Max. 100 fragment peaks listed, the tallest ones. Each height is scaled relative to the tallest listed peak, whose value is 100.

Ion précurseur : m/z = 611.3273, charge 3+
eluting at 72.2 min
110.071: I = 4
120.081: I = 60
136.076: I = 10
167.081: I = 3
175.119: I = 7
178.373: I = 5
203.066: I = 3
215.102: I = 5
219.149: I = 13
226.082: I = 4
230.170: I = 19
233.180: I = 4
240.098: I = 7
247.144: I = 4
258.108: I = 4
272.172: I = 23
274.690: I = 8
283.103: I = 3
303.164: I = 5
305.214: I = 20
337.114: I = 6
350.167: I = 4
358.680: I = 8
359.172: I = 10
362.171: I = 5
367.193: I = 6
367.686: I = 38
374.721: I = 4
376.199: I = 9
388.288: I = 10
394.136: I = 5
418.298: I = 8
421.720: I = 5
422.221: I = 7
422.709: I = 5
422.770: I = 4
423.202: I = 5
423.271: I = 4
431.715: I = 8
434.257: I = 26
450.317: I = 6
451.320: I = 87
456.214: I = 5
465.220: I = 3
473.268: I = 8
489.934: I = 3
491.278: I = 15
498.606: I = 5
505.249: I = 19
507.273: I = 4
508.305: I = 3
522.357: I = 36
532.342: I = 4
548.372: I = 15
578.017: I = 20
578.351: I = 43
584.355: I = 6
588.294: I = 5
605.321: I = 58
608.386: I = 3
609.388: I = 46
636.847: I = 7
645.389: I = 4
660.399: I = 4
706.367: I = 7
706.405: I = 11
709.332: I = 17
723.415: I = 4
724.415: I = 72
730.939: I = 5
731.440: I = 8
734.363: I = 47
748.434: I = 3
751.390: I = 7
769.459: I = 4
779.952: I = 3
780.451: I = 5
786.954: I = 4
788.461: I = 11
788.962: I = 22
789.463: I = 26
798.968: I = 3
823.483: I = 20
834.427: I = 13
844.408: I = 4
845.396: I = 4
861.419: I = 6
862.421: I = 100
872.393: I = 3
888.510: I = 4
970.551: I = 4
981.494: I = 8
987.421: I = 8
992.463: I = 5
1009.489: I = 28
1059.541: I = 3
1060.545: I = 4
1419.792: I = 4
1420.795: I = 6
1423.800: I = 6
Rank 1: [+304.2071]-EGNEQFVDSAK[+304.2071] [high]
Modifications: a TMTpro tag on the N-terminus and a TMTpro tag on K11
Formula: C67[13C]14H128N16[15N]4O27
Calculated monoisotopic mass: 1830.9609 Da
Explained intensity: 56%
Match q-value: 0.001
Precursor neutral mass: 1830.960 Da
Peptide ends: one end was not made by the enzyme
Order not fixed by the main ion series: none
What each peak is:
mz,ion
120.081,F immonium
203.066,int DS
215.102,int VD
219.149,int FV-28
240.098,int EQ-18
247.144,int FV
258.108,int EQ
305.214,cleaved tag
362.171,int FVD
434.257,b1
451.320,y1
473.268,b2-18
491.278,b2
522.357,y2
588.294,b3-17
605.321,b3
609.388,y3
706.367,a4
706.405,y4-18
724.415,y4
734.363,b4
823.483,y5
834.427,a5
844.408,b5-18
845.396,b5-17
862.421,b5
970.551,y6
981.494,a6
992.463,b6-17
1009.489,b6

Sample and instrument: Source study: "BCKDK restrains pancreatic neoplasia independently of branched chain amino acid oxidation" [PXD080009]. This one is from Mus musculus. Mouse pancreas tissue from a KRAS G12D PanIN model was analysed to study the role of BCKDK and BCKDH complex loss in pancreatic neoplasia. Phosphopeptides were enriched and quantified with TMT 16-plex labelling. Sample details: material: pancreas tissue; extract: phosphopeptide enrichment (Fe-NTA). The enzyme used for digestion was trypsin. Measured on Orbitrap Fusion Lumos (HCD).